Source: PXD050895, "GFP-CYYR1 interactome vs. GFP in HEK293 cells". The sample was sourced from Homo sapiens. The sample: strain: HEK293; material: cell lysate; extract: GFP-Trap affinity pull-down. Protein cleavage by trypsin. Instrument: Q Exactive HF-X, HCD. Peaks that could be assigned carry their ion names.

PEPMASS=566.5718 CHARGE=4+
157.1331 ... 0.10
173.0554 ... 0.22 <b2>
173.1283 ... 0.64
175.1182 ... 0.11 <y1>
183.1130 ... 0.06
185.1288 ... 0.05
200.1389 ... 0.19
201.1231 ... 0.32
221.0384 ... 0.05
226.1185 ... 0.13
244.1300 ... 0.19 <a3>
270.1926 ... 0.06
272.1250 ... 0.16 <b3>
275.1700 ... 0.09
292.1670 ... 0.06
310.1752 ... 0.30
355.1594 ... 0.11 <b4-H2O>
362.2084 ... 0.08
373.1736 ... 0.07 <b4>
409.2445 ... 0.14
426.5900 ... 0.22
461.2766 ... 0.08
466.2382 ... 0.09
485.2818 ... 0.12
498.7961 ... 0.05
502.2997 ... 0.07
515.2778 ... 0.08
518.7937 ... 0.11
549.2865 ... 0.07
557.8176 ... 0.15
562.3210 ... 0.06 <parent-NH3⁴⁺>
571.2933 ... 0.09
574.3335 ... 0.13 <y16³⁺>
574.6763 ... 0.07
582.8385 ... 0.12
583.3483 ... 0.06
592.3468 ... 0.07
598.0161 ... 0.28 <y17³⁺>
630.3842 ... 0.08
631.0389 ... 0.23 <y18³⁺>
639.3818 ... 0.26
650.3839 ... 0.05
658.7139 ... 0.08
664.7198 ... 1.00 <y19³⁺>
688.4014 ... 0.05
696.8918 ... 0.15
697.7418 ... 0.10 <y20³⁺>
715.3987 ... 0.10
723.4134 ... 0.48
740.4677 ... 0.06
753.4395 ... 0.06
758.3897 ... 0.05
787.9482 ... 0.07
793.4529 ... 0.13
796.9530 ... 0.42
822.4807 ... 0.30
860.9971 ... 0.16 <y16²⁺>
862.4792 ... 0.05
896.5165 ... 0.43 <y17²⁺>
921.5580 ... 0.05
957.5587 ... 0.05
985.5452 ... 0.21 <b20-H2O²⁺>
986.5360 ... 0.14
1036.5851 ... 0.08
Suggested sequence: DGVTVAVISGEALGIKSKVYTR
Confidence in the match: fairly high
Molecular formula: C100H171N27O32
Calculated mass: 2262.2583 Da
Precursor mass error: -0.1 ppm
Explained intensity: 35%
Cleavages seen: 6 of 21
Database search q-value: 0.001
From protein: Pirin (PIR, O00625)
Species: Homo sapiens
Precursor neutral mass: 2262.258 Da